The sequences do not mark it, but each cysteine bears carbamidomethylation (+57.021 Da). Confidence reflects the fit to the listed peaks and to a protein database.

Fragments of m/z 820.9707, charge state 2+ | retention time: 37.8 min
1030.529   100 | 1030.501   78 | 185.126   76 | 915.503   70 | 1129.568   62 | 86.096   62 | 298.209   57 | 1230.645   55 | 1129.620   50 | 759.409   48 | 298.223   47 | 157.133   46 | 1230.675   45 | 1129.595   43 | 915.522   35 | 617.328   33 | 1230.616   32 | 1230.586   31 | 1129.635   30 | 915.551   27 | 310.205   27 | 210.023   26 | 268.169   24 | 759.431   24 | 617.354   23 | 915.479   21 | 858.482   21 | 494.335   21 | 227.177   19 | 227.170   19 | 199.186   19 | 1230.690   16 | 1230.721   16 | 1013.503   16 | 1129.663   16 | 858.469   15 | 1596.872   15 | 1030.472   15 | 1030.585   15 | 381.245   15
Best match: ALLLTVN[Deamidated]GVAAGLRNTG
Match confidence: high, 99%
Molecular formula: C71H125N21O23
Monoisotopic mass: 1639.9257 Da
Precursor mass error: +0.7 ppm
Share of listed intensity explained: 47%
Bonds covered: 9 of 16
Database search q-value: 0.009
Protein match: Phosphoenolpyruvate carboxylase (ppc, A0A927BHP2)
Protein's organism: Streptomyces globisporus
Stretches of unproven order: A1-L2, G12-G17
Interpreted peaks: L/I immonium 86.096, a2 157.133, b2 185.126, internal LL 227.177, b3 298.209, b5-H2O 494.335, y6 617.328, y8 759.409, y9 858.482, y10 915.503, y11-NH3 1013.503, y11 1030.529, y12 1129.595, y13 1230.645

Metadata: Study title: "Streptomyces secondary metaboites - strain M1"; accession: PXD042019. Sample species: Streptomyces globisporus. Sample details: strain: M1 (rhizosphere isolate); material: mycelium (intracellular proteins); time: 3 days; extract: tryptic/Lys-C peptides of TCA-precipitated protein. Peptides were generated by digestion with trypsin. Instrument: TripleTOF 5600.